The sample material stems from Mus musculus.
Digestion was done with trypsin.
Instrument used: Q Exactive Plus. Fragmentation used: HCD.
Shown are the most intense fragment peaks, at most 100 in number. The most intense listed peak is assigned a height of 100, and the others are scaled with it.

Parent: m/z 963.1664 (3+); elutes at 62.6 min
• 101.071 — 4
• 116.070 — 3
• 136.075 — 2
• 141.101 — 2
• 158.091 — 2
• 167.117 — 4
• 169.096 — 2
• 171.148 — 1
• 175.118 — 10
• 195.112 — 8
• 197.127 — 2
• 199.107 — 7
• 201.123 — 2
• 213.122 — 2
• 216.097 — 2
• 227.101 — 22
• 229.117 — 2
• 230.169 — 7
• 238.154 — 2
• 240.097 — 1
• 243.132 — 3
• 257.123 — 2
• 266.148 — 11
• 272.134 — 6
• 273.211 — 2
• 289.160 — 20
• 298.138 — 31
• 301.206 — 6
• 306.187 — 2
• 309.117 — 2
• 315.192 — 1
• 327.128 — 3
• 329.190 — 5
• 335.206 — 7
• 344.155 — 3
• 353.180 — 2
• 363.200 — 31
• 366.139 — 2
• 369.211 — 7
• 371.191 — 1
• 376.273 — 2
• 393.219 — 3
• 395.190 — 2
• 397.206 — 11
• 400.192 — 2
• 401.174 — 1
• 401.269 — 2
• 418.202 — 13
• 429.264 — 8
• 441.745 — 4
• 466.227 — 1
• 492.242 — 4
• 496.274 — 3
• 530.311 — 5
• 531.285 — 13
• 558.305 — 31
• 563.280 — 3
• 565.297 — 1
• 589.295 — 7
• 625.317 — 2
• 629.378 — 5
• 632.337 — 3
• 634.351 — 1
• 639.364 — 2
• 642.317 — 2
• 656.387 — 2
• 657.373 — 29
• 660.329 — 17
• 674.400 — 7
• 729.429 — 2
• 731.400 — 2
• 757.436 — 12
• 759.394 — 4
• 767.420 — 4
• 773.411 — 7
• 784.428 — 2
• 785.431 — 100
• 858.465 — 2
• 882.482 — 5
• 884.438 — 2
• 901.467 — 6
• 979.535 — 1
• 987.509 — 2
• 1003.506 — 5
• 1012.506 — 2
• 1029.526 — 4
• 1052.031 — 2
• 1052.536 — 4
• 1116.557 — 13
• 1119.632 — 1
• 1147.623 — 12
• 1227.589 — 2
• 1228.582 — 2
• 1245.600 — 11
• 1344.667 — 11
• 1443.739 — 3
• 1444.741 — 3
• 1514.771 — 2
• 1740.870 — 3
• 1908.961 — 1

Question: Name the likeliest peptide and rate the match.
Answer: (tmt)-AQEVQPPPAPEAVVESQQLEIENR [99%]

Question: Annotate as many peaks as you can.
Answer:
y1 +R 175.118
y2 +N 289.160
y3 +E 418.202
y4 +I 531.285
y4++ 266.148
y5 +E 660.329
y6 +L 773.411
y7 +Q 901.467
y8 +Q 1029.526
y9 +S 1116.557
y10 +E 1245.600
y11 +V 1344.667
y12 +V 1443.739
y13 +A 1514.771
y15 +PE 1740.870
y17 +PA 1908.961
y18++ +P 1003.506
y19++ +P 1052.031
b1 +(tmt)-A 301.206
b2 +Q 429.264
b3 +E 558.305
b4 +V 657.373
b5 +Q 785.431
b6 +P 882.482
b7 +P 979.535
b9 +PA 1147.623
y1-NH3 158.091
y2-NH3 272.134
y3-H2O 400.192
y3-NH3 401.174
y5-H2O 642.317
y7-NH3 884.438
y8-NH3 1012.506
y10-H2O 1227.589
y10-NH3 1228.582
b4-H2O 639.364
b5-H2O 767.420
a1 273.211
a2 401.269
a3 530.311
a4 629.378
a5 757.436
a9 1119.632
int. PA-CO 141.101
int. PP-CO 167.117
int. PA 169.096
int. PP 195.112
int. PE-CO 199.107
int. EV-CO 201.123
int. SQ 216.097
int. PE 227.101
int. EV 229.117
int. LE 243.132
int. QQ 257.123
int. APE 298.138
int. SQQ 344.155
int. QLE-H2O 353.180
int. PPPA 363.200
int. QLE 371.191
int. PAPE 395.190
int. PEAV 397.206
int. PAPEA 466.227
int. PPAPE 492.242
int. PEAVV 496.274
int. PPAPEA 563.280
int. PAPEAV 565.297
int. PPPAPE 589.295
int. PEAVVE 625.317
Imm-Q 101.071
tag ion 230.169
y19++ 13C 1052.536
y12 13C 1444.741

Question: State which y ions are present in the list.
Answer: y1, y2, y3, y4, y5, y6, y7, y8, y9, y10, y11, y12, y13, y15, y17, y18 and y19.

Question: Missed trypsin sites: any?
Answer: Zero missed sites.

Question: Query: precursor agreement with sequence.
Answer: The mass error is -5.3 ppm, as the calculated m/z is 963.1715.

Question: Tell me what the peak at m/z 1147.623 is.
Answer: Peak at m/z 1147.623, assigned b9: the first 9 residues (AQEVQPPPA), charge 1+.